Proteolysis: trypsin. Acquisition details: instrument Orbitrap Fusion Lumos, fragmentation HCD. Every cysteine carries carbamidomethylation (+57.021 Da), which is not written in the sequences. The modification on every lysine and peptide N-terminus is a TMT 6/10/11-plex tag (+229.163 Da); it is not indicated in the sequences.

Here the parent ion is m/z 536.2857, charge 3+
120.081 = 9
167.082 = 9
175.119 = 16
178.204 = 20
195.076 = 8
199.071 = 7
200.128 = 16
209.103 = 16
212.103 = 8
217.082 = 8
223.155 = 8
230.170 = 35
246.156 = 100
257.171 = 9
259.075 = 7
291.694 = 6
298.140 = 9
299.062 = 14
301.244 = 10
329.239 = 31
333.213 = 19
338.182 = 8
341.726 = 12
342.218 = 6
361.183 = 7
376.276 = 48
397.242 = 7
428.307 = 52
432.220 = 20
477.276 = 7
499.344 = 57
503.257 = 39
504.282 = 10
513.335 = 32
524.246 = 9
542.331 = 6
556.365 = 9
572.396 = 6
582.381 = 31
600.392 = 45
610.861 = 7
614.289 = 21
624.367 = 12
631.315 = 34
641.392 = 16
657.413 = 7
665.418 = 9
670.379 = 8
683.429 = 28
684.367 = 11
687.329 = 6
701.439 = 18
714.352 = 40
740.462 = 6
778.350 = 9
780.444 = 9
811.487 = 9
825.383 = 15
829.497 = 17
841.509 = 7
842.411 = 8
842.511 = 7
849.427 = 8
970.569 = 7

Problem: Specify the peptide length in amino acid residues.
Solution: 13 amino acid residues.

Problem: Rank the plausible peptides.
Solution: VVATTQM[Oxidation]QAADAR
Certainty: 99%

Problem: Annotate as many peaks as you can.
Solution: 175.119: y1 +R, 246.156: y2 +A, 361.183: y3 +D, 432.220: y4 +A, 503.257: y5 +A, 631.315: y6 +Q, 778.350: y7 +M[Oxidation], 329.239: b1 +V, 428.307: b2 +V, 499.344: b3 +A, 600.392: b4 +T, 701.439: b5 +T, 829.497: b6 +Q, 614.289: y6-NH3, 714.352: y7-CH4SO, 842.411: y8-CH4SO, 582.381: b4-H2O, 683.429: b5-H2O, 811.487: b6-H2O, 301.244: a1, 572.396: a4, 230.170: tag ion

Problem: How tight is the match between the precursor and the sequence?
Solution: Expected m/z 536.2855; deviation +0.3 ppm.

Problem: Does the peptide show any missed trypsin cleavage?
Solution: No.